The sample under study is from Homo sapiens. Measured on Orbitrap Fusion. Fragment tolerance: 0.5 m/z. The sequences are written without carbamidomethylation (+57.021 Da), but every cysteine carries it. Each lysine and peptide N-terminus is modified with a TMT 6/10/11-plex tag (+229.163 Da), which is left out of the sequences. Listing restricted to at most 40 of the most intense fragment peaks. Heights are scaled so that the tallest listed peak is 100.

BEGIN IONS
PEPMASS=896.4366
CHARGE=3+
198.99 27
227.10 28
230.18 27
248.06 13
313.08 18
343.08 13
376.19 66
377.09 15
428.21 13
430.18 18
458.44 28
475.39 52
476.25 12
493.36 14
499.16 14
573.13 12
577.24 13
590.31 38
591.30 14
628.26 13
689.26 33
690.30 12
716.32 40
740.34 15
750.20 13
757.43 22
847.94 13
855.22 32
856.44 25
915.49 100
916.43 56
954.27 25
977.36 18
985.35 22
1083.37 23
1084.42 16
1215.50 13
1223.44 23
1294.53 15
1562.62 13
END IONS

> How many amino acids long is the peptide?
20 residues.

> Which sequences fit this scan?
* SLS[Phospho]EEVESSESGELPEVDVK | 0.95
* S[Phospho]LSEEVESSESGELPEVDVK | 0.05

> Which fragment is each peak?
y1 at 376.19, y1 M+1 at 377.09, b5^2 at 428.21, b2 at 430.18, y6^2 at 458.44, y2 at 475.39, y2 M+1 at 476.25, b7-H3PO4^2 at 493.36, b3-H3PO4 at 499.16, y3 at 590.31, y3 M+1 at 591.30, b4-H3PO4 at 628.26, y4 at 689.26, y4 M+1 at 690.30, y11^2 at 716.32, b5 at 855.22, y6 at 915.49, y6 M+1 at 916.43, b6 at 954.27, b7-H3PO4 at 985.35, b7 at 1083.37, b7 M+1 at 1084.42

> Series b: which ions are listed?
b2, b5, b6 and b7.

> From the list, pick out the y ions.
y1, y2, y3, y4, y6 and y11.

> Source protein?
A-kinase anchor protein 11 (AKAP11, Q9UKA4), residues 1169 to 1188.

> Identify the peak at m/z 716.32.
The identity of the m/z 716.32 peak is y11^2: the last 11 residues (ESGELPEVDVK), charge 2+.